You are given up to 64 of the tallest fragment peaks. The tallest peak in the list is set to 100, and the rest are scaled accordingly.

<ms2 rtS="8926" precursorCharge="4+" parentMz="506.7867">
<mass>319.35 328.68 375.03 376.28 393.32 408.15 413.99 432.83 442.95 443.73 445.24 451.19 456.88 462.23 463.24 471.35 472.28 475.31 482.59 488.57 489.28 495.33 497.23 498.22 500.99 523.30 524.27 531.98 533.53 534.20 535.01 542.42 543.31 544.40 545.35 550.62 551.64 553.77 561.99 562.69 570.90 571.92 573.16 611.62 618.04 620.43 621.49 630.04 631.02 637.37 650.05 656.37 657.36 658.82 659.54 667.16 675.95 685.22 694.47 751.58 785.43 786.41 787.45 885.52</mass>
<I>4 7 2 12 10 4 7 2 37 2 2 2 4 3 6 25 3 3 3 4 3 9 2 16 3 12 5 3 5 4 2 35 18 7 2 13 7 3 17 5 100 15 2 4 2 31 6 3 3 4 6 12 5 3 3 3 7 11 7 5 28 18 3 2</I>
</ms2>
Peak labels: 376.28 = y1, 523.30 = y2, 637.37 = y3, 542.42 = y8(2+), 570.90 = y9(2+), 620.43 = y10(2+), 656.37 = b4, 785.43 = b5, 393.32 = b5(2+), 442.95 = b6(2+), 471.35 = b7(2+), 685.22 = y11(2+) or b12-H2O(2+), 524.27 = y2 iso1, 657.36 = b4 iso1, 786.41 = b5 iso1
Best match: [+229.1629]-LSLLEVGC[+57.0215]GTGANFK[+229.1629]
Certainty: almost certain, 99%
Elemental formula: C84[13C]8H152N20[15N]2O26S
Calculated mass: 2023.1178 Da
Cleavages seen: 7 of 14
Neutral mass: 2023.118 Da

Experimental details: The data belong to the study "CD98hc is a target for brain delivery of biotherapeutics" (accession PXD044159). Source species: Homo sapiens. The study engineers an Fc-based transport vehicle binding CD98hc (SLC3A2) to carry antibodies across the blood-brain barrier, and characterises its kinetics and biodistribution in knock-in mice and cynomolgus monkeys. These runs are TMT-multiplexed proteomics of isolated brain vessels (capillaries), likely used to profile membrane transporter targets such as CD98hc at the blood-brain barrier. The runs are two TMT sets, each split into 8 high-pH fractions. For digestion, trypsin was used. MS instrument: Orbitrap Fusion | fragmentation: CID. MS2 resolution: low (0.5 m/z tolerance).